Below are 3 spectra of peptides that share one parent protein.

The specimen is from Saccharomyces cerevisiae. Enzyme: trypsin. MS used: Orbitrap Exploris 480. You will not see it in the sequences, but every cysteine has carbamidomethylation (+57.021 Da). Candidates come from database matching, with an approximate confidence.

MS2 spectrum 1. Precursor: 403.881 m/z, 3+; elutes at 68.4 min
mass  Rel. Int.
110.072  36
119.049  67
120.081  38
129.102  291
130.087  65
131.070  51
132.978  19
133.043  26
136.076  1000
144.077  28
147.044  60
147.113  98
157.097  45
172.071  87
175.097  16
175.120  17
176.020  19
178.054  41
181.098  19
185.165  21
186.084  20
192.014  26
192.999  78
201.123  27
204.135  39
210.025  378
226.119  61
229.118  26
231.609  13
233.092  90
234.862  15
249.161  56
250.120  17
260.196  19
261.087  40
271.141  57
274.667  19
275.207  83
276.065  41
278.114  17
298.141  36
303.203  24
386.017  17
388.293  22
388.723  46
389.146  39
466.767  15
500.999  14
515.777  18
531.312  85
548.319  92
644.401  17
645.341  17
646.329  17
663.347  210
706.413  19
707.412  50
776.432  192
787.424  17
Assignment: YNGVIDCLKK
ID confidence: very high, 99%
Other candidates: none close
Marked peaks: 129.102 [y1-H2O], 130.087 [y1-NH3], 133.043 [Imm-C(cam)], 136.076 [Imm-Y], 144.077 [int. NG-CO], 147.113 [y1], 157.097 [int. GV], 172.071 [int. NG], 201.123 [int. ID-CO], 229.118 [int. ID], 250.120 [a2], 261.087 [b2-NH3], 271.141 [int. NGV], 274.667 [y4²⁺], 275.207 [y2], 276.065 [int. DC], 278.114 [b2], 388.293 [y3], 388.723 [y6²⁺], 389.146 [int. IDC], 466.767 [y8²⁺], 548.319 [y4], 645.341 [y5-H2O], 646.329 [y5-NH3], 663.347 [y5], 776.432 [y6]

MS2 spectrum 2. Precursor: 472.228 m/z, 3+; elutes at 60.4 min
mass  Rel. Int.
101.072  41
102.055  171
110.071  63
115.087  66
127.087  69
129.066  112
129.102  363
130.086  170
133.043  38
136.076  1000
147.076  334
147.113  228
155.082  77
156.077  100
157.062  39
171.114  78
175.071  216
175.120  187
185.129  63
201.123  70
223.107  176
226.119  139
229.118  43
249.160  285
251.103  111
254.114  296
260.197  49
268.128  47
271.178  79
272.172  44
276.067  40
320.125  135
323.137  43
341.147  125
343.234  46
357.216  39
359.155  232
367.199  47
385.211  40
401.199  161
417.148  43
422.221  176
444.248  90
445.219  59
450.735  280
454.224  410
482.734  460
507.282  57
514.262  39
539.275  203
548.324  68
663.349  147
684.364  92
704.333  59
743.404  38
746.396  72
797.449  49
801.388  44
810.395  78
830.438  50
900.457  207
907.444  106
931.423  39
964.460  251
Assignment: SSYLGPM(ox)DCLKK
ID confidence: very high, 99%
Other candidates: none close
Marked peaks: 127.087 [int. GP-CO], 129.102 [y1-H2O], 130.086 [y1-NH3], 133.043 [Imm-C(cam)], 136.076 [Imm-Y], 147.076 [a2], 147.113 [y1], 155.082 [int. GP], 157.062 [b2-H2O], 171.114 [int. LG], 175.071 [b2], 223.107 [int. SY-CO], 251.103 [int. SY], 276.067 [int. DC], 320.125 [b3-H2O], 422.221 [y7-CH4SO²⁺], 445.219 [y7-H2O²⁺], 450.735 [y8-CH4SO²⁺], 454.224 [y7²⁺], 482.734 [y8²⁺], 539.275 [y9²⁺], 548.324 [y4], 663.349 [y5], 810.395 [y6], 900.457 [y8-CH4SO], 907.444 [y7], 964.460 [y8]

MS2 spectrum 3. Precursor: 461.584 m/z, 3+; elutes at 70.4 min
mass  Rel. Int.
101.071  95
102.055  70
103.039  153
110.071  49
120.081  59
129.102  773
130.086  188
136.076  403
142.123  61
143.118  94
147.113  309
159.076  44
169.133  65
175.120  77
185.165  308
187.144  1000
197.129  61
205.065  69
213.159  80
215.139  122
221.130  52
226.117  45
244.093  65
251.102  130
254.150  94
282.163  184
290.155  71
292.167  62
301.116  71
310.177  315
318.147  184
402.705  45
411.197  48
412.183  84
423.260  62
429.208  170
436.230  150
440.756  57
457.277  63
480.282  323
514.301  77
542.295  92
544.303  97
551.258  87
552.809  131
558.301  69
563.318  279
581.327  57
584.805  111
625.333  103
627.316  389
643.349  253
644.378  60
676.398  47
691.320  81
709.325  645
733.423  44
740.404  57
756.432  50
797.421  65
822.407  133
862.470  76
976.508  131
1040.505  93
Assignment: TIKNEGIM(ox)GLYK
ID confidence: very high, 99%
Other candidates: none close
Marked peaks: 102.055 [Imm-E], 129.102 [y1-H2O], 130.086 [y1-NH3], 136.076 [Imm-Y], 147.113 [y1], 187.144 [a2], 197.129 [b2-H2O], 205.065 [int. M(ox)G], 215.139 [b2], 244.093 [int. NE], 292.167 [y2-H2O], 301.116 [int. NEG], 310.177 [y2], 318.147 [int. GIM(ox)], 423.260 [y3], 429.208 [int. KNEG], 457.277 [b4], 480.282 [y4], 552.809 [y10-CH4SO²⁺], 563.318 [y5-CH4SO], 584.805 [y10²⁺], 625.333 [b6-H2O], 627.316 [y5], 676.398 [y6-CH4SO], 733.423 [y7-CH4SO], 740.404 [y6], 756.432 [b7], 797.421 [y7], 862.470 [y8-CH4SO], 976.508 [y9-CH4SO], 1040.505 [y9]

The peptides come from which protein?
Mitochondrial 2-oxodicarboxylate carrier 2 (ODC2, Q99297).

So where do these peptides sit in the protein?
YNGVIDCLKK (59-68), SSYLGPMDCLKK (151-162), TIKNEGIMGLYK (163-174).

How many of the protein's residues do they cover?
34 of 307 residues covered (11%).